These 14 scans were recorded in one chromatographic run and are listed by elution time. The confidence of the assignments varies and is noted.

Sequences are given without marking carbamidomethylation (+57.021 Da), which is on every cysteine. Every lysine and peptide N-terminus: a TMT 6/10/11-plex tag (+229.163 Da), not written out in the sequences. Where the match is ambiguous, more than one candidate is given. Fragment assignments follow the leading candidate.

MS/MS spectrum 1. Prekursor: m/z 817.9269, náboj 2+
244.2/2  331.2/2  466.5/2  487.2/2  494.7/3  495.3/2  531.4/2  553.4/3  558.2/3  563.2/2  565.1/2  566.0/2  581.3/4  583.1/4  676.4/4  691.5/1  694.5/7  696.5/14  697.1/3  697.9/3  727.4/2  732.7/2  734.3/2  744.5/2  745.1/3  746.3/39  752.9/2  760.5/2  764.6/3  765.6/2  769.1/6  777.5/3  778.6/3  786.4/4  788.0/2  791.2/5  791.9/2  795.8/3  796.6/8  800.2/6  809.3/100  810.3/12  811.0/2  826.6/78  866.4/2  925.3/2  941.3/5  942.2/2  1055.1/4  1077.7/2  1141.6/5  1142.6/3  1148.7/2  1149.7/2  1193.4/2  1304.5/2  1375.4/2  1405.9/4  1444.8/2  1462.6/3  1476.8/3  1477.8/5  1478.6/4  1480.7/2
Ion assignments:
m/z 244.2: y2
m/z 487.2: y4
m/z 558.2: y5
m/z 826.6: y8
m/z 1141.6: y11
m/z 1304.5: y12
m/z 331.2: b1
m/z 581.3: b3
m/z 694.5: b4
m/z 866.4: b6
m/z 1077.7: b8
m/z 1148.7: b9
m/z 696.5: b11^2
m/z 676.4: b4-18
m/z 553.4: a3
m/z 1142.6: y11+i
m/z 1149.7: b9+i
Leading candidate: TYSIDGPNASRPQ
Certainty: 0.99
Chemical formula: C67[13C]4H112N19[15N]O24
Bond coverage: 9 of 12
Taxon: Homo sapiens
Cleavage: one end was not made by the enzyme

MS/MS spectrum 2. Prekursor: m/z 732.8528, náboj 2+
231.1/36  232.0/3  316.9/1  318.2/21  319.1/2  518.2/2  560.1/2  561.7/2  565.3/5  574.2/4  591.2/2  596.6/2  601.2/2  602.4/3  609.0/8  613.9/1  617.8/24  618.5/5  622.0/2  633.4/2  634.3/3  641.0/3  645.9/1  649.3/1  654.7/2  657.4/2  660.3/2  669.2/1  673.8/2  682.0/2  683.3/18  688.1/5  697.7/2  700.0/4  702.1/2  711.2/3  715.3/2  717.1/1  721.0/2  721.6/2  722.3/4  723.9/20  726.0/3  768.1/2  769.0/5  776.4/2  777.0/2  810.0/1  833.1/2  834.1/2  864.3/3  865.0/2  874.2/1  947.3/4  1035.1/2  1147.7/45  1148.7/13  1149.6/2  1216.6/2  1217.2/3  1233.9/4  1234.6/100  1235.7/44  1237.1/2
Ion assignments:
m/z 231.1: y2
m/z 318.2: y3
m/z 633.4: y6
m/z 864.3: y9
m/z 601.2: b3
m/z 947.3: b7
m/z 1147.7: b9
m/z 1234.6: b10
m/z 723.9: prec-18^2
m/z 1148.7: b9+i
m/z 1235.7: b10+i
Leading candidate: EELSSGDSLSPD
Certainty: 0.98
Chemical formula: C57[13C]4H98N13[15N]O27
Bond coverage: 5 of 11
Taxon: Homo sapiens
Cleavage: one end was not made by the enzyme

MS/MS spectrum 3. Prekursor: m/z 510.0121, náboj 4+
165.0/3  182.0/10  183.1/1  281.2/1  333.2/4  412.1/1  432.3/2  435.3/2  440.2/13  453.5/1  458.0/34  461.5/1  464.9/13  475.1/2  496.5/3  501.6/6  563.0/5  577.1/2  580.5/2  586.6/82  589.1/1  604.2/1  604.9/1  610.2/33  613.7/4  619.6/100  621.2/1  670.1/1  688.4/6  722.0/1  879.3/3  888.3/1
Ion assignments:
m/z 182.0: y1
m/z 879.3: b14^2
m/z 586.6: b14^3
m/z 619.6: b15^3
Leading candidate: HVEVQVFGDHHGNAVY
Certainty: 0.75
Could also be: something unlisted (0.25)

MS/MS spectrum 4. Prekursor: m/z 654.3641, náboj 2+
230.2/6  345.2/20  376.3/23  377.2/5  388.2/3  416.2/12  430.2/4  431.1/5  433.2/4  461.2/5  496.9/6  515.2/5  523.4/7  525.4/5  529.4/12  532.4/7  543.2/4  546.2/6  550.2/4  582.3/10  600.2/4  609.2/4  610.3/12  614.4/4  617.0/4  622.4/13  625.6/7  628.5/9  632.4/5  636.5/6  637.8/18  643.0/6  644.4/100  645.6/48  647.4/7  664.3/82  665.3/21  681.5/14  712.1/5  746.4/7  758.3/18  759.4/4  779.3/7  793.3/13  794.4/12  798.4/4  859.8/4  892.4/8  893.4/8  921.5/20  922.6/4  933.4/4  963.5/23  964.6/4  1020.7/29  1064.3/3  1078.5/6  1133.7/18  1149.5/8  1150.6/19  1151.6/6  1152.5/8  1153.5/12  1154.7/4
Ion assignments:
m/z 664.3: y5
m/z 779.3: y6
m/z 892.4: y7
m/z 963.5: y8
m/z 345.2: b1
m/z 416.2: b2
m/z 529.4: b3
m/z 644.4: b4
m/z 758.3: b5
m/z 921.5: b6
m/z 1133.7: b8
m/z 647.4: y5-17
m/z 388.2: a2
m/z 645.6: prec-18^2
m/z 665.3: y5+i
m/z 759.4: b5+i
m/z 922.6: b6+i
m/z 964.6: y8+i
Leading candidate: DALDNYVIR
Certainty: 0.99
Chemical formula: C55[13C]4H95N14[15N]O18
Bond coverage: 7 of 8
Taxon: Homo sapiens
Cleavage: one end was not made by the enzyme

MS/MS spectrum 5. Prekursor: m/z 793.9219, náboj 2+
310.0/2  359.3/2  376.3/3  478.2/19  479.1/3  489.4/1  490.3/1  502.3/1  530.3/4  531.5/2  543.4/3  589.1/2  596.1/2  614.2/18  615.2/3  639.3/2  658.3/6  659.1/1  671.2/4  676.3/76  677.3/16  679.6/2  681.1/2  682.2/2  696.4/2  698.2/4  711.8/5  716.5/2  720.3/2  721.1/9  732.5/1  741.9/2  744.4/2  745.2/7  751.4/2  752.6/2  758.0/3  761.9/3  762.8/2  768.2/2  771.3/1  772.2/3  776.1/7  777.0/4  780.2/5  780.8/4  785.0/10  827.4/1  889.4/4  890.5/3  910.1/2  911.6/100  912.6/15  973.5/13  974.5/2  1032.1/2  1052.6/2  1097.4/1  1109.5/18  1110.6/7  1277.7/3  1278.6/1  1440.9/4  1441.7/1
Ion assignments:
m/z 478.2: y4
m/z 676.3: y6
m/z 973.5: y9
m/z 543.4: b3
m/z 614.2: b4
m/z 911.6: b7
m/z 1109.5: b9
m/z 1277.7: b11
m/z 1440.9: b12
m/z 658.3: y6-18
m/z 772.2: y7-17
m/z 785.0: prec-18^2
m/z 479.1: y4+i
m/z 615.2: b4+i
m/z 659.1: y6-18+i
m/z 677.3: y6+i
m/z 912.6: b7+i
m/z 974.5: y9+i
m/z 1110.6: b9+i
m/z 1278.6: b11+i
m/z 1441.7: b12+i
Leading candidate: EPSAPSIPTPAYQ
Certainty: 0.99
Chemical formula: C69[13C]4H112N15[15N]O23
Bond coverage: 6 of 12
Taxon: Homo sapiens
Cleavage: one end was not made by the enzyme

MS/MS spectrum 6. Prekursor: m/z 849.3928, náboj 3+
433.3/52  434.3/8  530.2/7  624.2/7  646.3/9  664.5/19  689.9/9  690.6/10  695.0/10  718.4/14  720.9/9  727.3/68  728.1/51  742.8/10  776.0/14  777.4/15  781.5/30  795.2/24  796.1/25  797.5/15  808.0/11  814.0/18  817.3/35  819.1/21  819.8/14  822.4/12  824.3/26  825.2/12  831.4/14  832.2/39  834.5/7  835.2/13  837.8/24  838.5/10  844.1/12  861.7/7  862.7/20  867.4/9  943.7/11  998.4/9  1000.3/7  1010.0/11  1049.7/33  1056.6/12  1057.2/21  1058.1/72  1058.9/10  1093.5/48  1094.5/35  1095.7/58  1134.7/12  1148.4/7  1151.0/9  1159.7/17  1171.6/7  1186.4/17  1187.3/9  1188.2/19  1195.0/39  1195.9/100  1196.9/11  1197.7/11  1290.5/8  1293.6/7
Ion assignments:
m/z 433.3: y2
m/z 817.3: y5
m/z 1290.5: y9
m/z 646.3: y9^2
m/z 727.3: y10^2
m/z 861.7: y13^2
m/z 943.7: y14^2
m/z 1000.3: y15^2
m/z 824.3: b5
m/z 1093.5: b8
m/z 1171.6: y8-18
m/z 434.3: y2+i
m/z 825.2: b5+i
Leading candidate: ESTNYPGDYTLCVSCDGK, carrying a sodium ion in place of a proton (+21.982 Da) at an undetermined site
Certainty: 0.40
Could also be: something unlisted (0.60)

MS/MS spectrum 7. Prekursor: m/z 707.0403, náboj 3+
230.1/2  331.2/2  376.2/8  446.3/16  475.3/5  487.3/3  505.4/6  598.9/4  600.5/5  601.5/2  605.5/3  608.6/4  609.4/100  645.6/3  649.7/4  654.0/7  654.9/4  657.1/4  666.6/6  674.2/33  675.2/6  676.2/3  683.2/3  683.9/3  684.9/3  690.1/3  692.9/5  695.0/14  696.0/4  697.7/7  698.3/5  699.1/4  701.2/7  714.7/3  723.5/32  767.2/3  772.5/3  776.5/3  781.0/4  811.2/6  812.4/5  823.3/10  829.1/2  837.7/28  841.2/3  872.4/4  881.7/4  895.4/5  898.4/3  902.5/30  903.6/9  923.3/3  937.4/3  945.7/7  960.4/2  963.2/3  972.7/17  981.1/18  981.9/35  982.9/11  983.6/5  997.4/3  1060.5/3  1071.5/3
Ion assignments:
m/z 376.2: y1
m/z 475.3: y2
m/z 898.4: y6
m/z 997.4: y7
m/z 609.4: y9^2
m/z 723.5: y11^2
m/z 781.0: y12^2
m/z 837.7: y13^2
m/z 331.2: b1
m/z 446.3: b2
m/z 674.2: b4
m/z 902.5: b6
m/z 823.3: b13^2
m/z 675.2: b4+i
m/z 903.6: b6+i
Leading candidate: TDLDLDGYVSGQEVK and a sodium ion in place of a proton (+21.982 Da), position not fixed by the fragments
Certainty: 0.90
Taxon: Homo sapiens

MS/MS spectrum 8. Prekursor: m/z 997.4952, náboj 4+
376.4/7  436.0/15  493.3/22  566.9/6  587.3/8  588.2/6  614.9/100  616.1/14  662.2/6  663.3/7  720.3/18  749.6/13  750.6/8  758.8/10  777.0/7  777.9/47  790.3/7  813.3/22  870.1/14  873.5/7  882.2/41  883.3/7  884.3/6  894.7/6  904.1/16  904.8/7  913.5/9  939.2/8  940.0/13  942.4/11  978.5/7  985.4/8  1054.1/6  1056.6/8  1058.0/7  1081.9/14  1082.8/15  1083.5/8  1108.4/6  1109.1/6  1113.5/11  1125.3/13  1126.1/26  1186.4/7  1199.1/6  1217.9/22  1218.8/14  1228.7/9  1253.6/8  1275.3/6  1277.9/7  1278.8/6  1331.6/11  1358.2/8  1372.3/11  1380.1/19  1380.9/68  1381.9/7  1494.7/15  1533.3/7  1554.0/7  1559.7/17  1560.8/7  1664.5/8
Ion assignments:
m/z 376.4: y1
m/z 790.3: y5
m/z 978.5: y7
m/z 616.1: y9^2
m/z 882.2: y14^2
m/z 939.2: y15^2
m/z 1081.9: y18^2
m/z 1125.3: y19^2
m/z 1217.9: y21^2
m/z 1275.3: y22^2
m/z 1380.1: y24^2
m/z 1559.7: y27^2
m/z 587.3: b1
m/z 436.0: b4^2
m/z 985.4: b5
m/z 493.3: b5^2
m/z 1228.7: b7
m/z 614.9: b7^2
m/z 663.3: b8^2
m/z 720.3: b9^2
m/z 1554.0: b10
m/z 813.3: b11^2
m/z 1113.5: b6 or b17^2
m/z 1331.6: y10 or y23^2
Leading candidate: KPADDQDPIDALSGDLDSCPSTTETSQNTAK, carrying a sodium ion in place of a proton (+21.982 Da) at an undetermined site
Certainty: 0.90
Taxon: Homo sapiens

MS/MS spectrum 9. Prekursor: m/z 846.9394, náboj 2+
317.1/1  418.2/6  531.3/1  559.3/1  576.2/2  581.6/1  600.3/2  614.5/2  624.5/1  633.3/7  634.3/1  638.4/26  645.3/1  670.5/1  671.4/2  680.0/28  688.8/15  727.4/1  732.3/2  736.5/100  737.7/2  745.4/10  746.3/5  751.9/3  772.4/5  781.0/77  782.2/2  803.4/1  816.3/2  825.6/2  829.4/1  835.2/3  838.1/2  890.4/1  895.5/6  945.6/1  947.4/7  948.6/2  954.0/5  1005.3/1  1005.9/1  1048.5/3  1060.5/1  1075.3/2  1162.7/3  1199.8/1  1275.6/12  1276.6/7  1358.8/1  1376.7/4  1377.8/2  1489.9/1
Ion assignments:
m/z 947.4: b6
m/z 1048.5: b7
m/z 1162.7: b8
m/z 1275.6: b9
m/z 838.1: prec-18^2
m/z 948.6: b6+i
m/z 1276.6: b9+i
Leading candidate: SELECVTNITLAN
Certainty: 0.90
Chemical formula: C68[13C]4H122N17[15N]O26S
Bond coverage: 4 of 12
Taxon: Homo sapiens
Cleavage: one end was not made by the enzyme

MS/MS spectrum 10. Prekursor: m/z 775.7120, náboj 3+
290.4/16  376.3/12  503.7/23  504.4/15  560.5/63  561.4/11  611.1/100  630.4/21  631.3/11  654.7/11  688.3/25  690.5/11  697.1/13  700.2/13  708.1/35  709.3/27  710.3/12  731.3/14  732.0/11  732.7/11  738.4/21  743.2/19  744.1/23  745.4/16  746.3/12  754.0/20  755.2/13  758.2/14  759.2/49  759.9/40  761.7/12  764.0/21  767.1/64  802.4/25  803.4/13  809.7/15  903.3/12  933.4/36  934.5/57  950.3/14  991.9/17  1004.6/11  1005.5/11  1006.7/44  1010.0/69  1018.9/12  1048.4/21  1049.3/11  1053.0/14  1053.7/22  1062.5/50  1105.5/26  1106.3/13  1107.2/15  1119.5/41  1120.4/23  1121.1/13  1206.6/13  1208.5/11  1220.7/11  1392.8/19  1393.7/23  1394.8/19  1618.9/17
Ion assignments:
m/z 611.1: y6
m/z 708.1: y7
m/z 933.4: y9
m/z 1048.4: y10
m/z 1105.5: y11
m/z 1206.6: y12
m/z 802.4: b5
m/z 1119.5: b8
m/z 560.5: b8^2
m/z 1220.7: b9
m/z 697.1: b11^2
m/z 745.4: b12^2
m/z 809.7: b13^2
m/z 1062.5: b18^2
m/z 630.4: b10-18^2
m/z 1053.0: b18-18^2
m/z 803.4: b5+i
m/z 1049.3: y10+i
m/z 1120.4: b8+i
Leading candidate: DLQSEFGITGDPQPSSFSPS
Certainty: 0.90
Chemical formula: C99[13C]4H154N23[15N]O37
Bond coverage: 9 of 19
Taxon: Homo sapiens
Cleavage: one end was not made by the enzyme

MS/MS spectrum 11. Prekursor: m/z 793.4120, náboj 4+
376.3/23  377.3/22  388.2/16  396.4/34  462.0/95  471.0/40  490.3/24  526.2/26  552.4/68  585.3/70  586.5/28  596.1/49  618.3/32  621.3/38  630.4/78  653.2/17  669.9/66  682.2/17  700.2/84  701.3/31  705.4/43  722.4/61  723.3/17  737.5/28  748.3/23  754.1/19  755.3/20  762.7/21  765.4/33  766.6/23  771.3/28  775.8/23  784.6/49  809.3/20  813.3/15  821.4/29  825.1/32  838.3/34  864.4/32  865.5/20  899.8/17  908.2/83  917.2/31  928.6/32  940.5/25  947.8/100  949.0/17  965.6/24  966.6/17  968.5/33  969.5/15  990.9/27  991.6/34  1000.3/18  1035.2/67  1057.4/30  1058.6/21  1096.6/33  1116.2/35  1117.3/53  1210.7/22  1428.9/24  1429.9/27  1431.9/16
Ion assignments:
m/z 585.3: y5
m/z 700.2: y6
m/z 813.3: y7
m/z 928.6: y8
m/z 1057.4: y9
m/z 621.3: y11^2
m/z 669.9: y12^2
m/z 947.8: y18^2
m/z 990.9: y19^2
m/z 1116.2: y21^2
m/z 388.2: b2
m/z 653.2: b5
m/z 940.5: b8
m/z 737.5: b13^2
m/z 838.3: b15^2
m/z 917.2: b17^2
m/z 965.6: b18^2
m/z 722.4: b6-18
m/z 809.3: b7-18
m/z 908.2: b17-18^2
m/z 701.3: y6+i
m/z 723.3: b6-18+i
m/z 1058.6: y9+i
Leading candidate: SAPPASSLYSSPVNSSAPLAEDIDPELAR
Certainty: 0.90
Chemical formula: C135[13C]4H221N34[15N]O49
Bond coverage: 14 of 28
Taxon: Homo sapiens
Cleavage: one end was not made by the enzyme

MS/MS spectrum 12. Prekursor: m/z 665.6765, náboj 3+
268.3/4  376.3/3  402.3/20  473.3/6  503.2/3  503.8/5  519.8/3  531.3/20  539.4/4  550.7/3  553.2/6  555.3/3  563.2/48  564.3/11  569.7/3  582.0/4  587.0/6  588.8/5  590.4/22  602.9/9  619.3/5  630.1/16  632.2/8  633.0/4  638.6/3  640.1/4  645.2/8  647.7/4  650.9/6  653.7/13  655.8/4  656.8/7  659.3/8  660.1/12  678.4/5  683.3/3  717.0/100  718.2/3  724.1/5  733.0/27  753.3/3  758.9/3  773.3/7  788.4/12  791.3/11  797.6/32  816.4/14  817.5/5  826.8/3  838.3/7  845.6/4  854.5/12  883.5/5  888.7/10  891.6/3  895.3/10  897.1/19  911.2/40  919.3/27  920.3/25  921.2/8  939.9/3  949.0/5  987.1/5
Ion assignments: -
Leading candidate: no reliable match

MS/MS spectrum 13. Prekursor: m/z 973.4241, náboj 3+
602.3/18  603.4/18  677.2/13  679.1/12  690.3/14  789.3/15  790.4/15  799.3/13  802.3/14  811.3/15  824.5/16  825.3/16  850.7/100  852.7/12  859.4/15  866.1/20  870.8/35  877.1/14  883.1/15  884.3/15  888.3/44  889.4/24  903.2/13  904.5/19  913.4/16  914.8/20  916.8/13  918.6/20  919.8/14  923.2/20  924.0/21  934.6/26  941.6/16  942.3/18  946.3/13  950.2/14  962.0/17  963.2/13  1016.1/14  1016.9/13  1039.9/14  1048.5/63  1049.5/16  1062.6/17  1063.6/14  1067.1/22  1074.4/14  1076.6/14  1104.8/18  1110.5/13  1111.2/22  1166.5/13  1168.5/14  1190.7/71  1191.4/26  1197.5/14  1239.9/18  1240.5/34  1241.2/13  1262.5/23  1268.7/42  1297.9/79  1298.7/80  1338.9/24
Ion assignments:
m/z 677.2: y5
m/z 1166.5: y9
m/z 1016.1: y18^2
m/z 690.3: b4
m/z 789.3: b5
m/z 888.3: b6
m/z 1074.4: b8
m/z 811.3: b14^2
m/z 877.1: b15^2
m/z 934.6: b16^2
m/z 923.2: y7 or y16^2
m/z 889.4: b6+i
Leading candidate: CGENVVGEGTGCTAMDQVFHVDCF
Certainty: 0.90
Chemical formula: C118[13C]4H185N32[15N]O42S4
Bond coverage: 8 of 23
Taxon: Homo sapiens
Cleavage: one end was not made by the enzyme

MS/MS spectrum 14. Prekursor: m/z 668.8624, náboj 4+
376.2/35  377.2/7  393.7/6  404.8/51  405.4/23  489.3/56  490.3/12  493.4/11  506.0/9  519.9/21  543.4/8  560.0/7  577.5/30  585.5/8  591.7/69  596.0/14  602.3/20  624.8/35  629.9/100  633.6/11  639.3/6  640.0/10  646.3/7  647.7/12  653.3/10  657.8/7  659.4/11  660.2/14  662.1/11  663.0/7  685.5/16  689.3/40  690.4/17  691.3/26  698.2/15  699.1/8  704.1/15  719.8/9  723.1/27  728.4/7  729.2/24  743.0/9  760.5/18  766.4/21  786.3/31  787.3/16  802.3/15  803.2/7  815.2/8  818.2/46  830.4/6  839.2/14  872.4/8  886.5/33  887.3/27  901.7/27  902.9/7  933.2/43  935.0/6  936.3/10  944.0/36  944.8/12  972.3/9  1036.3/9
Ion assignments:
m/z 376.2: y1
m/z 489.3: y2
m/z 602.3: y3
m/z 786.3: y5
m/z 393.7: y5^2
m/z 596.0: y9^2
m/z 639.3: y10^2
m/z 704.1: y11^2
m/z 760.5: y12^2
m/z 818.2: y13^2
m/z 886.5: y14^2
m/z 591.7: y14^3
m/z 936.3: y15^2
m/z 802.3: b5
m/z 519.9: b7^2
m/z 577.5: b8^2
m/z 698.2: b10^2
m/z 944.0: b15^2
m/z 935.0: b15-18^2
m/z 689.3: b4 or y4
m/z 1036.3: b17^2 or y7
m/z 377.2: y1+i
m/z 490.3: y2+i
m/z 787.3: y5+i
m/z 803.2: b5+i
Leading candidate: DTQDIVHDLESPGIDPSIIK with a sodium ion in place of a proton (+21.982 Da); the site is not settled
Certainty: 0.90
Taxon: Homo sapiens

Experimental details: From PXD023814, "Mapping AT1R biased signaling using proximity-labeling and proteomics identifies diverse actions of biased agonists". Sample origin: Homo sapiens. The study maps proteins near the angiotensin II type 1 receptor (AT1R) after stimulation with six ligands of different bias (full agonist, partial agonist, G protein-biased and beta-arrestin-biased agonists) at 90 s, 10 min and 60 min, using APEX peroxidase proximity labeling in receptor-overexpressing cells. Biotinylated proteins were enriched and quantified by multiplexed TMT proteomics, with four independent experiments per time point. Recorded for this sample: material: cells (streptavidin-enriched proximity-labeled proteins); genotype: doxycycline-inducible AT1R-APEX overexpression; extract: biotin-streptavidin enrichment; method: TMT multiplexed labeling, Orbitrap. Enzymatic digestion was performed using trypsin. Fragment ions were generated by CID. The fragment scans are low resolution (about ±0.5 m/z).